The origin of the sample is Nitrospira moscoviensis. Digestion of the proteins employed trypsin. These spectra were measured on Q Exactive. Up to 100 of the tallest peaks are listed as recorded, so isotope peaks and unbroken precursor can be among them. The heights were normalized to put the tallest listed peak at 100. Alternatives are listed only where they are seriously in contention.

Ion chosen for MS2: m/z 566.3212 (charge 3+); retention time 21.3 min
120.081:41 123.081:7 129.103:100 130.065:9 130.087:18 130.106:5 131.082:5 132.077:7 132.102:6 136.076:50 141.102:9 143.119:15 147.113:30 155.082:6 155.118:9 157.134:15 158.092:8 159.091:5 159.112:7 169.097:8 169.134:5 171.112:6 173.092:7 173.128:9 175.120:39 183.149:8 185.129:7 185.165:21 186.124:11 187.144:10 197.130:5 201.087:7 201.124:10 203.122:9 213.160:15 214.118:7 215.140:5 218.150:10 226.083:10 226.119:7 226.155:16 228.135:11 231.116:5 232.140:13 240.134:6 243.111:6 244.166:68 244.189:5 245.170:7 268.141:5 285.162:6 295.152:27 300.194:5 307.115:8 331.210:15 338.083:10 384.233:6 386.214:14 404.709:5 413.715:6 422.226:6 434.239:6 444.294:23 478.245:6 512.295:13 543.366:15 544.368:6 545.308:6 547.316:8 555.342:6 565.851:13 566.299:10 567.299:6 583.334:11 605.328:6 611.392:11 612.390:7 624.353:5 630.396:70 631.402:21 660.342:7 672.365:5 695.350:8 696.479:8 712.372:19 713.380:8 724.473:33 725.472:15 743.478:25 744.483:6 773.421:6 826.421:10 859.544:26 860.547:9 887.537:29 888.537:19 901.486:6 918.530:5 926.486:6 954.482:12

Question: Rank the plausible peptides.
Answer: QRVQAENQLSVLVGR
Chance of being right: 0.99
Could also be: nothing close

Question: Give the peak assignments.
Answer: 175.120 (y1), 232.140 (y2), 331.210 (y3), 444.294 (y4), 543.366 (y5), 630.396 (y6), 743.478 (y7), 285.162 (b2), 384.233 (b3), 512.295 (b4), 583.334 (b5), 712.372 (b6), 826.421 (b7), 413.715 (b7++), 954.482 (b8), 158.092 (y1-NH3), 268.141 (b2-NH3), 695.350 (b6-NH3), 404.709 (b7-H2O++), 555.342 (a5), 926.486 (a8), 300.194 (LSV internal), 544.368 (y5 isotope), 631.402 (y6 isotope), 713.380 (b6 isotope), 744.483 (y7 isotope)

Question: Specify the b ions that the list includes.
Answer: b2, b3, b4, b5, b6, b7 and b8.